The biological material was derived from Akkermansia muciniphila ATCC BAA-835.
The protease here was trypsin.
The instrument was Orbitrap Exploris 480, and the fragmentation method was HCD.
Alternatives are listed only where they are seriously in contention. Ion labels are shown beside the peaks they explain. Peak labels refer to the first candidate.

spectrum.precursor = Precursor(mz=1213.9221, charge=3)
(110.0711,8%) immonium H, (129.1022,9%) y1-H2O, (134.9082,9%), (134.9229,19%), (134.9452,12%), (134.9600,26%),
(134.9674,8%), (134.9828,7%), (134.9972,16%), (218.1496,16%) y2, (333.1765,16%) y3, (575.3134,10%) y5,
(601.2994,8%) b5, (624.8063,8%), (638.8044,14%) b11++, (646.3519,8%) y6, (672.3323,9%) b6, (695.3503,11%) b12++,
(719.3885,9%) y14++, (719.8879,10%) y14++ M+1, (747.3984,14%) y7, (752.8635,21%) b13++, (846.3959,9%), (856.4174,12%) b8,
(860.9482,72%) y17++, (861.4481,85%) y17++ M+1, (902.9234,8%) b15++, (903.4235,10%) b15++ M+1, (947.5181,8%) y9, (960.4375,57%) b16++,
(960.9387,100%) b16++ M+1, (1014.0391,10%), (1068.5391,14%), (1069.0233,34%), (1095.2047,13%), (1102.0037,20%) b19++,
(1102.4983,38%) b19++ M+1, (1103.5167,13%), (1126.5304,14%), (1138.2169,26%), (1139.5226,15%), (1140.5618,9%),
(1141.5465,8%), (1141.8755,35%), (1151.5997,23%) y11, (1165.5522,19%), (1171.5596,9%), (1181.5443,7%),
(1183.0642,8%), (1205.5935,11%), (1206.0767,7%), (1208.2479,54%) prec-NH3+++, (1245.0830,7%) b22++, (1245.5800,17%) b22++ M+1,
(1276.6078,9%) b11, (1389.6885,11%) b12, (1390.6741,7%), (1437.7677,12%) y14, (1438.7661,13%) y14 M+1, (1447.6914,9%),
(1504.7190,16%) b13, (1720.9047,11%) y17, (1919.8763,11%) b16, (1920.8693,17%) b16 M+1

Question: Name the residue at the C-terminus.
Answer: Lysine, K.

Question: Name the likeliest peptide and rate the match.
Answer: LDESRAPSPWHIDWNDPADASKGFTVTANKDAK
Posterior probability: 99%
Not ruled out: none

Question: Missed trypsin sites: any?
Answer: Count: 3. Location: after R5, K22 and K30.

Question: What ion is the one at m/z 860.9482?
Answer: m/z 860.9482, ion y17++, the last 17 residues (PADASKGFTVTANKDAK), charge 2+.

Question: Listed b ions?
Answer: b5, b6, b8, b11, b12, b13, b15, b16, b19 and b22.